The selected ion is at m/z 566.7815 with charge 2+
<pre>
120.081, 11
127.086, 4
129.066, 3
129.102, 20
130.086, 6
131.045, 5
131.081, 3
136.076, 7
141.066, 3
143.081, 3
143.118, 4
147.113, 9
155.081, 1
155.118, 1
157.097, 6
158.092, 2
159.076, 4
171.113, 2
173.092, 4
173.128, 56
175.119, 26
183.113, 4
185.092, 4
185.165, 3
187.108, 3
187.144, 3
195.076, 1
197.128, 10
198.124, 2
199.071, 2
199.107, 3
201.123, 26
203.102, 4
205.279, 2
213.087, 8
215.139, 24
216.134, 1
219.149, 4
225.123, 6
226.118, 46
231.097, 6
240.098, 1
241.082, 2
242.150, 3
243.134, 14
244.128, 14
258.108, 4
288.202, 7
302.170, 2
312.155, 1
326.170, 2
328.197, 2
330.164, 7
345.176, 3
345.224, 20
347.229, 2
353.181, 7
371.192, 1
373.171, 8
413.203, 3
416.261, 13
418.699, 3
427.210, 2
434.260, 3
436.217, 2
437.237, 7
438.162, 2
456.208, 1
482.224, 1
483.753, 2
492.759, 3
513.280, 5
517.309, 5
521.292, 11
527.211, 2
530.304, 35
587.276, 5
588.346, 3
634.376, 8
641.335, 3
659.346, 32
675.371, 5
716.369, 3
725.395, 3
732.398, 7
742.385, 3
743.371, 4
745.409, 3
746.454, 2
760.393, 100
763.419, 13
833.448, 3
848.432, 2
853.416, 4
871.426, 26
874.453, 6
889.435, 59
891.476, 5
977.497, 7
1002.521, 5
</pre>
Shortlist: {"(+43.01)-SLETENAGLR": 0.90}
Modified residues: carbamylation on the N-terminus
Precursor error: -3.1 ppm
Share of listed intensity explained: 59%
Bonds covered: 9 of 9
Protein match: Prelamin-A/C (LMNA, P02545)
Location: 51-60
Species: Homo sapiens
Precursor neutral mass: 1131.548 Da
Peak labels:
760.393 → y7
889.435 → y8
226.118 → b2-H2O
530.304 → y5
659.346 → y6
871.426 → y8-H2O
175.119 → y1
215.139 → internal-LE-CO
345.224 → y3
243.134 → internal-LE
244.128 → b2
416.261 → y4
213.087 → internal-ET-H2O
373.171 → b3
288.202 → y2
231.097 → internal-ET
225.123 → internal-LE-H2O
513.280 → y5-NH3
1002.521 → y9
131.045 → b1
143.118 → internal-GL-CO
203.102 → internal-ET-CO
743.371 → y7-NH3
492.759 → y9-H2O^2
641.335 → y6-H2O
345.176 → a3
742.385 → y7-H2O
129.066 → internal-AG
242.150 → internal-AGL
158.092 → y1-NH3
171.113 → internal-GL
436.217 → y8-H2O^2
328.197 → y3-NH3
456.208 → b4-H2O
216.134 → a2

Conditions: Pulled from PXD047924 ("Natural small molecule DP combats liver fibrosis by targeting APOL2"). Sample origin: Homo sapiens. Sample details: strain: LX-2; material: hepatic stellate cells (live-cell labeling); comparison: 10 µM DP-PT probe versus no-probe control. Protein cleavage by trypsin. For these measurements the instrument was Q Exactive and fragmentation was done by HCD.